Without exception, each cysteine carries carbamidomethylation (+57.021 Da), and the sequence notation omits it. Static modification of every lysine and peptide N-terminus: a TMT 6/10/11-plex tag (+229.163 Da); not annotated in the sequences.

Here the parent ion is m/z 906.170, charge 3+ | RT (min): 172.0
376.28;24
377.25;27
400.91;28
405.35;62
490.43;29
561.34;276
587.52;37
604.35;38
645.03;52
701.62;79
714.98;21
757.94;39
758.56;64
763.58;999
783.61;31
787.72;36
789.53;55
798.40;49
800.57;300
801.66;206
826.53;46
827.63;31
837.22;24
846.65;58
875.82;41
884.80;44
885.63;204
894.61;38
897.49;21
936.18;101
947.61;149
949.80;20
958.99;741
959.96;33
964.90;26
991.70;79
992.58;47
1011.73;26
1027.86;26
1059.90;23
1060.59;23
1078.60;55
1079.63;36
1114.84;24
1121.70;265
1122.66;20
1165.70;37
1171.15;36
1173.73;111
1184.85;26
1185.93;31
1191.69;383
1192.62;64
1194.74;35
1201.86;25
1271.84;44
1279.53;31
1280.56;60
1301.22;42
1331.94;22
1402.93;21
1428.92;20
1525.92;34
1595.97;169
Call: VPPPPETPM[Oxidation]PPPLPPTPDQVIVR
How sure: fairly confident
Modified residues: oxidation on M9 | Explained intensity: 53% | Bond coverage: 10 of 22 | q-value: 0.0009 | Organism: Homo sapiens | Neutral mass: 2715.488 Da
Assignments:
* 561.34 = y10++
* 714.98 = y13++
* 763.58 = y14++
* 789.53 = b13-H2O++
* 826.53 = y7+
* 827.63 = y7+ isotope
* 837.22 = y15++
* 846.65 = b6+
* 885.63 = y16++
* 936.18 = y17++
* 947.61 = b7+
* 1121.70 = y10+
* 1122.66 = y10+ isotope
* 1165.70 = b20++
* 1173.73 = b9-H2O+
* 1191.69 = b9+
* 1192.62 = b9+ isotope
* 1194.74 = y22++
* 1331.94 = y12+
* 1428.92 = y13+
* 1525.92 = y14+
* 1595.97 = b13+

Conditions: Material from Homo sapiens was analysed. Conditions of this sample: run type: fraction series; strain: Jurkat; material: cells; health: T-cell acute lymphoblastic leukemia cell line; time: 4 hours; tmt channels: vehicle (DMSO) x3, ALV1 1 µM, ALV2 1 µM; fraction: 17. Proteolytic enzyme: trypsin. Which instrument and fragmentation? Orbitrap Fusion Lumos and CID. Fragment tolerance: 0.5 m/z.